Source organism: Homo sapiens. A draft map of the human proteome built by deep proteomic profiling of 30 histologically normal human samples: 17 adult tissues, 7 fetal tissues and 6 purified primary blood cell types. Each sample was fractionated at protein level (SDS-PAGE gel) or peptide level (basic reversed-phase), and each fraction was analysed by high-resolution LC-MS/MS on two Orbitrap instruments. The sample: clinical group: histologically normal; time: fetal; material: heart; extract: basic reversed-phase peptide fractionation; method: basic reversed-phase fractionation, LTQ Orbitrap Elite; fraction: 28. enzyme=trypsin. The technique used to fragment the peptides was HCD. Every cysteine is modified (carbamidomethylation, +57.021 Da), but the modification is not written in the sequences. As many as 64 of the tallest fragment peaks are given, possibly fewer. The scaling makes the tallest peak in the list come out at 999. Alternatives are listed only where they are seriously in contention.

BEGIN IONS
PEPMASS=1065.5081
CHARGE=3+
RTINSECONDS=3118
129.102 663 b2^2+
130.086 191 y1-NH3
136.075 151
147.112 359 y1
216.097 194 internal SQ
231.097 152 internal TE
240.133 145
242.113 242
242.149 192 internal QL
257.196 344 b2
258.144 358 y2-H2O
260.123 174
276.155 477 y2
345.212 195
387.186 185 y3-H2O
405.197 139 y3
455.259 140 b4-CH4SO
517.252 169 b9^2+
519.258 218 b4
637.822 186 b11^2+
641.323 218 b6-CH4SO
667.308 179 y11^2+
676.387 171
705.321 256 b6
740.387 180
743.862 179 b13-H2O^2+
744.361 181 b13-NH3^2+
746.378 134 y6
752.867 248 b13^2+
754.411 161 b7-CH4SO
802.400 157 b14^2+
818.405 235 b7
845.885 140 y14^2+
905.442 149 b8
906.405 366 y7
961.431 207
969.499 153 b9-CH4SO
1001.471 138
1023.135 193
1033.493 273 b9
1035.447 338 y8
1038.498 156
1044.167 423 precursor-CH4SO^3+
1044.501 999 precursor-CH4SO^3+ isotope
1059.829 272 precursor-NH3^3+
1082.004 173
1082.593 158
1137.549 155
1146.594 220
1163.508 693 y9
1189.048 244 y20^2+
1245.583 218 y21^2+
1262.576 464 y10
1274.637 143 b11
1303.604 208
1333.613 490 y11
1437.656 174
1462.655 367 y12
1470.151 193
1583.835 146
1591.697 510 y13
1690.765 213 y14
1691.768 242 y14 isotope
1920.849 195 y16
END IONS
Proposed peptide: KKM[Oxidation]DADLSQLQTEVEEAVQECRNAEEK
Probability correct: 99%
Could also be: nothing close
Mods: oxidation on M3
Formula: C129H216N38O52S2
Explained intensity: 79%
Species: Homo sapiens
Neutral mass: 3193.502 Da
Order not shown by the fragments: M3-D4, A5-D6, L10-Q11, T12-E13, R22-A24